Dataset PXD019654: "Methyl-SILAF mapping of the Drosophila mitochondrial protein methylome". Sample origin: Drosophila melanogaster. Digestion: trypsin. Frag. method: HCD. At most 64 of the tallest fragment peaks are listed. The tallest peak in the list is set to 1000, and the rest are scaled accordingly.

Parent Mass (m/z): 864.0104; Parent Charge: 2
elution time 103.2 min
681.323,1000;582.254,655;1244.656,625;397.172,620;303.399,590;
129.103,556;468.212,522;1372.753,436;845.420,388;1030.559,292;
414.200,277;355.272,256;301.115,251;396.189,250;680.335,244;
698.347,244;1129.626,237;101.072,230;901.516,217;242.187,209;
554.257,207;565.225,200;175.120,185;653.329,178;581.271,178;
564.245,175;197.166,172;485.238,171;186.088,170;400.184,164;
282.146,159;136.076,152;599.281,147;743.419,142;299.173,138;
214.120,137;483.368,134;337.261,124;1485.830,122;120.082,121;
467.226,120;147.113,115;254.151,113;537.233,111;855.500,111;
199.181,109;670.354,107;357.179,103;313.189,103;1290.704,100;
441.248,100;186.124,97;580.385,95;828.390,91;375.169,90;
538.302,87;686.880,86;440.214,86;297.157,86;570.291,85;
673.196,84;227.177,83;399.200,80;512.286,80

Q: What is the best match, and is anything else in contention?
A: KLIKDVESNLGLLER
ID confidence: near certain

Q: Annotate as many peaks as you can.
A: y1 = 175.120; b2 = 242.187; b3-18 = 337.261; b3 = 355.272; b4 = 483.368; b5-18 = 580.385; y12^2 = 686.880; y13^2 = 743.419; precursor-17^2 = 855.500; y8 = 901.516; y9 = 1030.559; y10 = 1129.626; y11 = 1244.656; y12 = 1372.753; y13 = 1485.830

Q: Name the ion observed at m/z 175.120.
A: The identity of the m/z 175.120 peak is y1: the last residue (R), charge 1+.

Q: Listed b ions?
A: b2, b3 and b4.

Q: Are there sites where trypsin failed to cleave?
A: 2, C-terminal to K1 and K4.

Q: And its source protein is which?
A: Glutathione S transferase T1 (GstT1, Q7K0B6), residues 138 to 152.